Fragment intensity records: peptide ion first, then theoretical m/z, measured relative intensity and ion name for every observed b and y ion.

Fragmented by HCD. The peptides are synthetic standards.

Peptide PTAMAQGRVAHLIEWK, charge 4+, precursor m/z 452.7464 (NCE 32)
```text
147.113;450 "y1"
199.108;200 "b2"
270.145;60 "b3"
333.192;839 "y2"
344.705;30 "y5^2"
374.194;190 "b11^3"
401.185;30 "b4"
407.205;90 "b8^2"
411.889;40 "b12^3"
413.235;100 "y6^2"
446.254;30 "y11^3"
456.740;110 "b9^2"
462.235;400 "y3"
469.933;80 "y12^3"
472.222;30 "b5"
492.258;260 "b10^2"
492.598;50 "b14^3"
513.614;260 "y13^3"
537.293;270 "y14^3"
560.788;509 "b11^2"
570.975;130 "y15^3"
575.319;440 "y4"
576.338;140 "y9^2"
604.849;230 "y10^2"
617.330;150 "b12^2"
668.878;260 "y11^2"
673.872;30 "b13^2"
688.403;260 "y5"
704.396;999 "y12^2"
738.393;60 "b14^2"
769.917;729 "y13^2"
805.435;220 "y14^2"
825.462;80 "y6"
983.509;180 "b10"
```

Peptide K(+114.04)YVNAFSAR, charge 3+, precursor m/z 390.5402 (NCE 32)
```text
136.074;170 "Imm-Y"
167.098;20 "y3^2"
175.119;310 "y1"
240.632;40 "y4^2"
246.156;120 "y2"
276.150;30 "y5^2"
333.188;999 "y3"
406.208;170 "b2"
480.257;440 "y4"
505.277;170 "b3"
551.294;220 "y5"
619.320;100 "b4"
665.337;280 "y6"
690.357;110 "b5"
764.405;20 "y7"
927.468;20 "y8"
```

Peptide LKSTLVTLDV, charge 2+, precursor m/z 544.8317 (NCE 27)
```text
118.086;300 "y1"
233.113;999 "y2"
242.186;110 "b2"
329.218;10 "b3"
346.197;130 "y3"
372.237;60 "b7^2"
428.779;20 "b8^2"
430.266;60 "b4"
447.245;230 "y4"
486.292;250 "b9^2"
543.350;200 "b5"
546.313;80 "y5"
642.419;589 "b6"
659.397;10 "y6"
743.466;340 "b7"
856.550;360 "b8"
971.577;410 "b9"
975.572;30 "y9"
```

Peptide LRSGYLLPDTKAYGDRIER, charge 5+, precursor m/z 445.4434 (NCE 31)
```text
175.119;80 "y1"
270.192;10 "b2"
287.177;60 "y4^2"
345.700;20 "b6^2"
369.868;10 "y9^3"
373.201;40 "y6^2"
403.551;110 "y10^3"
414.246;80 "b4"
417.246;20 "y3"
441.893;80 "y11^3"
454.733;80 "y7^2"
474.244;999 "y12^3"
490.251;290 "y8^2"
511.939;60 "y13^3"
512.612;20 "b14^3"
554.299;120 "y9^2"
573.347;20 "y4"
577.309;290 "b5"
604.823;330 "y10^2"
662.336;230 "y11^2"
690.393;340 "b6"
710.863;110 "y12^2"
803.477;20 "b7"
```

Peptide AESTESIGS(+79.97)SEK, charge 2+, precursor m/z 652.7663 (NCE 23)
```text
147.113;50 "y1"
201.087;719 "b2"
288.119;140 "b3"
389.167;50 "b4"
458.687;30 "y8^2"
509.210;20 "y9^2"
518.209;150 "b5"
530.186;90 "y4"
552.726;400 "y10^2"
587.207;669 "y5"
605.241;80 "b6"
617.248;70 "y11^2"
700.291;300 "y6"
718.325;110 "b7"
775.347;60 "b8"
787.323;619 "y7"
916.366;230 "y8"
1017.414;280 "y9"
1104.446;999 "y10"
```

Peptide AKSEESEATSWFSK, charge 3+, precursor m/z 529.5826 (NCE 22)
```text
147.113;90 "y1"
200.139;170 "b2"
234.145;180 "y2"
316.648;80 "b6^2"
327.666;140 "y5^2"
378.190;330 "y6^2"
381.169;220 "b7^2"
381.213;170 "y3"
413.708;150 "y7^2"
416.688;210 "b8^2"
467.212;170 "b9^2"
545.257;200 "b5"
567.293;380 "y4"
632.289;190 "b6"
654.325;969 "y5"
755.372;999 "y6"
761.331;689 "b7"
826.409;679 "y7"
832.368;410 "b8"
933.416;40 "b9"
955.452;40 "y8"
```